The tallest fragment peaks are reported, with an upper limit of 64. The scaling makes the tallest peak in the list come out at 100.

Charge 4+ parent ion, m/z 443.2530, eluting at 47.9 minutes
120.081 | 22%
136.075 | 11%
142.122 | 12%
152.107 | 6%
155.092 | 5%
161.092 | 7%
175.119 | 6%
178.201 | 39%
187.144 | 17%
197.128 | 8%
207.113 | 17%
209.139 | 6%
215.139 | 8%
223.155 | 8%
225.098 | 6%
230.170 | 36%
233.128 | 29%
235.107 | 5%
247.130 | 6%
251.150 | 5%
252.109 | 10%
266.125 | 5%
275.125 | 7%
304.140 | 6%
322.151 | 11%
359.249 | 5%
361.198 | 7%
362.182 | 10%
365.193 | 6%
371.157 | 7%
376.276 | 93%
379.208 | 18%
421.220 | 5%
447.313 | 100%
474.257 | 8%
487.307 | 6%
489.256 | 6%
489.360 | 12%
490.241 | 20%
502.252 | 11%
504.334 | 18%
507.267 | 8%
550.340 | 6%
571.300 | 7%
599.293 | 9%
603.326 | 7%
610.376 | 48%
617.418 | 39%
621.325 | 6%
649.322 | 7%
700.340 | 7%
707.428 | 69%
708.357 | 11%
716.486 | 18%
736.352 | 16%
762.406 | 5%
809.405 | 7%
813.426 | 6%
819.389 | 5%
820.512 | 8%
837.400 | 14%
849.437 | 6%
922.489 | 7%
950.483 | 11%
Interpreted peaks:
  376.276 y1
  447.313 y2
  610.376 y3
  707.428 y4
  820.512 y5
  215.139 b2
  813.426 b7
  950.483 b8
  359.249 y1-NH3
  197.128 b2-H2O
  187.144 a2
  922.489 a8
  207.113 internal SF-CO
  223.155 internal HI-CO
  235.107 internal SF
  247.130 internal HH-CO
  251.150 internal HI
  252.109 internal NH
  275.125 internal HH
  365.193 internal INH
  502.252 internal INHH
  120.081 imm F
  136.075 imm Y
  230.170 tag ion
Possible peptides:
#1 LTSFINHHIPYAK(+229.16) - confident, 99%
Mass error: +0.1 ppm
Matched intensity: 55%
Backbone bonds with an ion: 7 of 12
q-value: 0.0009
From protein: ATP-binding cassette sub-family A member 6 (Abca6, Q8K441)
Residues: 723-735
Protein's organism: Mus musculus
Measured neutral mass: 1768.983 Da
Residues the ladder does not order: L1-T2, S3-H7

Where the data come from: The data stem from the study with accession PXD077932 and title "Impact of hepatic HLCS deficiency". Species of origin: Mus musculus. Cleavage enzyme: trypsin. Data were collected with HCD fragmentation on Orbitrap Fusion Lumos.